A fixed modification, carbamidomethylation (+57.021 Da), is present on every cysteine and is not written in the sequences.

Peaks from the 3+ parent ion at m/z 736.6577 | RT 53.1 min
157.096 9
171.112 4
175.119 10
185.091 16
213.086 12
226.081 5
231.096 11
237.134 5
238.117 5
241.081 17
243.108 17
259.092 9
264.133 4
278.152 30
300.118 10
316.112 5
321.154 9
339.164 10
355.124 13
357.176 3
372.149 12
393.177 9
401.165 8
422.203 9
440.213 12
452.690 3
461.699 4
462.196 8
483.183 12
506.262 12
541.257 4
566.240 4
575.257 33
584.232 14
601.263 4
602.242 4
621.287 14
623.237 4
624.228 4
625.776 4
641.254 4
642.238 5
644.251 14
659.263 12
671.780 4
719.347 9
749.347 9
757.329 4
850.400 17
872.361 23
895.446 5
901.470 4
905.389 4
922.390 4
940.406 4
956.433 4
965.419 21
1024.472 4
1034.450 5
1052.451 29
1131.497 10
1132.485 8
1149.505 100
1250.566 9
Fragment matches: 278.15 y2 | 393.18 y3 | 506.26 y4 | 621.29 y5 | 749.35 y6 | 850.40 y7 | 965.42 y8 | 1052.45 y9 | 1149.51 y10 | 575.26 y10(2+) | 1250.57 y11 | 625.78 y11(2+) | 259.09 b2 | 602.24 b5 | 659.26 b6 | 1034.45 y9-H2O | 1131.50 y10-H2O | 1132.49 y10-NH3 | 241.08 b2-H2O | 355.12 b3-H2O | 483.18 b4-H2O | 584.23 b5-H2O | 641.25 b6-H2O | 642.24 b6-NH3 | 940.41 b9-H2O | 231.10 a2 | 157.10 internal PS-CO | 185.09 internal PS | 243.11 internal NQ | 300.12 internal PSD | 357.18 internal QDL | 372.15 internal ENQ | 401.17 internal TPSD | 644.25 internal PSDTQD
Top candidate: EENQTGPTTTPSDTQDLDMK (confidence 0.99)
Chemical formula: C88H142N24O40S
Bonds covered: 13 of 19
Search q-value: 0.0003
Protein's organism: Mus musculus
Order taken from the database: N3-T5, P7-T9, M19-K20

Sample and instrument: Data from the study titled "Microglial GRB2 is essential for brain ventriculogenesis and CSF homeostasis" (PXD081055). Organism: Mus musculus. Conditions of this sample: material: whole brain; genotype: microglia-specific Grb2 knockout (Cx3cr1-Cre Grb2 fl/fl); health: hydrocephalus. Protease for the digest: trypsin. These are HCD spectra acquired on Q Exactive Plus.